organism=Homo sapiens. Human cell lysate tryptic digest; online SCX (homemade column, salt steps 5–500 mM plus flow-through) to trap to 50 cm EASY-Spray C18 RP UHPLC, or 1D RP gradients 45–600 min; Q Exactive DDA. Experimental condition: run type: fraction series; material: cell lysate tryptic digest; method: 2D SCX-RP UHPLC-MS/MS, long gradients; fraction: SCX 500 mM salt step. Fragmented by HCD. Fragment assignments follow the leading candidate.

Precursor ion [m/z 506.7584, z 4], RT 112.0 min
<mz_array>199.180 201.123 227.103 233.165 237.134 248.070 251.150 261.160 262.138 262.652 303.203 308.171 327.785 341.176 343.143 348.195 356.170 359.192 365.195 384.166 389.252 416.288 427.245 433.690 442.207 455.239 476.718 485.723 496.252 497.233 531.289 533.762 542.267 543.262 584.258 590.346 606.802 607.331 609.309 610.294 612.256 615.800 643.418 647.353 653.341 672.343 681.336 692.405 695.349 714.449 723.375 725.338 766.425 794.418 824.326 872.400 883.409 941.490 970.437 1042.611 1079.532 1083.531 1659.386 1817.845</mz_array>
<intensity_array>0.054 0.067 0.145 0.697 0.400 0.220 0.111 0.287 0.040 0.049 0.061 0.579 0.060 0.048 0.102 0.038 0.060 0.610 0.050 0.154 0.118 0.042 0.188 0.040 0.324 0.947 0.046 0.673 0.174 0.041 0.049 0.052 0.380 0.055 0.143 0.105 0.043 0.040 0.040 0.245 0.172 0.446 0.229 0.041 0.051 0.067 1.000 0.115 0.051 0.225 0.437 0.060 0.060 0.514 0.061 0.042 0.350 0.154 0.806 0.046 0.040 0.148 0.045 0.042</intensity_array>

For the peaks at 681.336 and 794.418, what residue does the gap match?
Measured gap 113.082 versus residue mass 113.084: a match to leucine or isoleucine (L/I).

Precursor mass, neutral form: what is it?
Result 2023.004 Da; calc: (m/z − 1.00728) × 4.

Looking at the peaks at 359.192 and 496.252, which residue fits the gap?
A gap of 137.060 fits histidine (H), residue mass 137.059.

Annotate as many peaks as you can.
[(262.14, "y2+"), (359.19, "y3+"), (496.25, "y4+"), (610.29, "y5+"), (723.38, "y6+"), (883.41, "y7+"), (442.21, "y7++"), (970.44, "y8+"), (485.72, "y8++"), (1083.53, "y9+"), (542.27, "y9++"), (615.80, "y10++"), (672.34, "y11++"), (237.13, "b2+"), (308.17, "b3+"), (455.24, "b4+"), (681.34, "b6+"), (794.42, "b7+"), (941.49, "b8+"), (433.69, "y7-NH3++"), (476.72, "y8-H2O++"), (427.25, "a4+"), (653.34, "a6+"), (766.43, "a7+"), (201.12, "internal-LS"), (227.10, "internal-PE"), (233.17, "internal-LF-CO"), (248.07, "internal-SC[+57.0215]"), (261.16, "internal-LF"), (356.17, "internal-HAF"), (365.20, "internal-LNH")]

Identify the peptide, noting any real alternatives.
1. VHAFPELFLSC[+57.0215]LNHPDK (confidence 99%)

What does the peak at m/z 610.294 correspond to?
It is y5+ at m/z 610.294: the last 5 residues (NHPDK), charge 1+.

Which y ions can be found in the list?
y2, y3, y4, y5, y6, y7, y8, y9, y10 and y11.

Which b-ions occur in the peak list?
b2, b3, b4, b6, b7 and b8.